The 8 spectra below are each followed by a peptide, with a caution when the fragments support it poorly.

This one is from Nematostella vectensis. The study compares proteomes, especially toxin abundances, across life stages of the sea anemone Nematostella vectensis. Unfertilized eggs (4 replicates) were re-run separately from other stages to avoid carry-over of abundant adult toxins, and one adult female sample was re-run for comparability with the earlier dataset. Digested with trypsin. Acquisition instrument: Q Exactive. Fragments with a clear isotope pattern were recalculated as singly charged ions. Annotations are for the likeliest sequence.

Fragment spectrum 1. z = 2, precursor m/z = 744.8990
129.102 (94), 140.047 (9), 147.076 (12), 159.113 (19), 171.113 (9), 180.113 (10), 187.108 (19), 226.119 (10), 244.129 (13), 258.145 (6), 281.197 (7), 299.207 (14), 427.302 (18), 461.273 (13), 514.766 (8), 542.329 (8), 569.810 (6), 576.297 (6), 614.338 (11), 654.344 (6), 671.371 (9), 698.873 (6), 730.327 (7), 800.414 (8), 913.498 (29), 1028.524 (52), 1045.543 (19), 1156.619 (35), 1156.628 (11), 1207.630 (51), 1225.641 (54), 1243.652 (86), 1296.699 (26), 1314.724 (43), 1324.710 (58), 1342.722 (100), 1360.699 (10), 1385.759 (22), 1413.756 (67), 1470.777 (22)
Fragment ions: y5 461.27 | y13 1360.70 | b6 730.33 | b9 1028.52 | b9++ 514.77 | y1-H2O 129.10 | y2-NH3 187.11 | y3-NH3 244.13 | y13-CH4SO 1296.70 | b2-NH3 226.12
Proposed peptides:
1. KNM[Oxidation]PENVAKTVGGK - 30%
2. other - 70%

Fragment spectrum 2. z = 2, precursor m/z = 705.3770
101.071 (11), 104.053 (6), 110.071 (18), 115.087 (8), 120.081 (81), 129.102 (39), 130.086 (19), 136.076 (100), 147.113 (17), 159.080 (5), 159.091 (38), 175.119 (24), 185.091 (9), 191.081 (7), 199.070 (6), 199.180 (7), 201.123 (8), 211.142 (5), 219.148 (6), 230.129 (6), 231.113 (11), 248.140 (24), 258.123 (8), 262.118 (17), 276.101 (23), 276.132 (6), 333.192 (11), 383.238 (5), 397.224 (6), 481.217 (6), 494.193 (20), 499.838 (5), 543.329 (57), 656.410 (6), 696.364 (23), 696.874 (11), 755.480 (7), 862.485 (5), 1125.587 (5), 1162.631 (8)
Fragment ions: y1 147.11 | y2 333.19 | y4 543.33 | y5 656.41 | y6 755.48 | b2 276.13 | y1-H2O 129.10 | y1-NH3 130.09 | b2-H2O 258.12 | a1 101.07 | a2 248.14 | precursor-H2O++ 696.36 | LP internal 211.14 | PLW internal 397.22 | imm F 120.08 | imm Y 136.08 | imm W 159.09
Proposed peptides:
1. QFYSEVLPLWK - 95%

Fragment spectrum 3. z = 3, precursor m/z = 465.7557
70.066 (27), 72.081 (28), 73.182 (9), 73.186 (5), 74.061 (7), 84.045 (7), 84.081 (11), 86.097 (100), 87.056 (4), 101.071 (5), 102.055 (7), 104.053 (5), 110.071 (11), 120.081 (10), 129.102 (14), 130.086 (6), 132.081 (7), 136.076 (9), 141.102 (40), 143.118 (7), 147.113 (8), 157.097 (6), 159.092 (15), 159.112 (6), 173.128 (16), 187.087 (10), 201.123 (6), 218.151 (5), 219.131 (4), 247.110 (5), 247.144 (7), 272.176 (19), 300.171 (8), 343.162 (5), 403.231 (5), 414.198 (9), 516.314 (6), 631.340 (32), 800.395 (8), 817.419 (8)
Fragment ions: none made
Proposed peptides: no reliable match

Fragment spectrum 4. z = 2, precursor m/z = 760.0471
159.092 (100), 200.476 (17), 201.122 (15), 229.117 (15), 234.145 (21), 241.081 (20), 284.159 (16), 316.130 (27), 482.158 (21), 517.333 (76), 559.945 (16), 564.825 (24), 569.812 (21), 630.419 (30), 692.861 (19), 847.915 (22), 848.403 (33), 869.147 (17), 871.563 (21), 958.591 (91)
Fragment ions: none made
Proposed peptides: no confident match

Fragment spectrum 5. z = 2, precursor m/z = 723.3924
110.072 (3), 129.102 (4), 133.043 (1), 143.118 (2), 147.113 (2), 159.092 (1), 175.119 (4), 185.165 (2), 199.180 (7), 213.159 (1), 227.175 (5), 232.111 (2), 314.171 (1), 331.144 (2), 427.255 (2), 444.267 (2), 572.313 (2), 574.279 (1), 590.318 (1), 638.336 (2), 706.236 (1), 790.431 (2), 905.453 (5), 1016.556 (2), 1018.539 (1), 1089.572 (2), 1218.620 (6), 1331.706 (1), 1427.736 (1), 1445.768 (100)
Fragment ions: none made
Proposed peptides: unidentified

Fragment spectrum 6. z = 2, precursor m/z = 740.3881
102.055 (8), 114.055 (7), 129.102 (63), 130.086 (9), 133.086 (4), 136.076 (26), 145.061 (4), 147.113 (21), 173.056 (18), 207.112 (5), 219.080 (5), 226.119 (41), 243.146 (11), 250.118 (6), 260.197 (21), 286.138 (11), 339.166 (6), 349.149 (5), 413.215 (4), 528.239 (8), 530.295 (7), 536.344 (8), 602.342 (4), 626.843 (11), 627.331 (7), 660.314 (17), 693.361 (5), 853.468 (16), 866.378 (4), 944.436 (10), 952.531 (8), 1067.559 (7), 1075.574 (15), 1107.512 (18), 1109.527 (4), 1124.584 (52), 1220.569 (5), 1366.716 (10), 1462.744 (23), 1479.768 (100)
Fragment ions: none made
Proposed peptides: not identified

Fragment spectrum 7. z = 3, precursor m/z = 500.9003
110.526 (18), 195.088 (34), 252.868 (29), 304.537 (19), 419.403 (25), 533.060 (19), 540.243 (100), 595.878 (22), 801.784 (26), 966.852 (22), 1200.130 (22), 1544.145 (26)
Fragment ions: y9++ 540.24 | b2 195.09
Proposed peptides:
1. GHNIPC[Carbamidomethyl]THHGTNR - 60%
2. other - 40%

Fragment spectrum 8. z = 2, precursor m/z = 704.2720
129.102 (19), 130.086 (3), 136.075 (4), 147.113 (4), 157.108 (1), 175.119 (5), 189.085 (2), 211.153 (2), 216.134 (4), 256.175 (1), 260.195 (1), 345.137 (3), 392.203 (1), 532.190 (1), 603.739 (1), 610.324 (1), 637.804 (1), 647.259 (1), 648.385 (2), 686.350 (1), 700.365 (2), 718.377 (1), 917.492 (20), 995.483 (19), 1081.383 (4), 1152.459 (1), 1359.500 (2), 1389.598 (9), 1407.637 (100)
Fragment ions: none made
Proposed peptides: no peptide assigned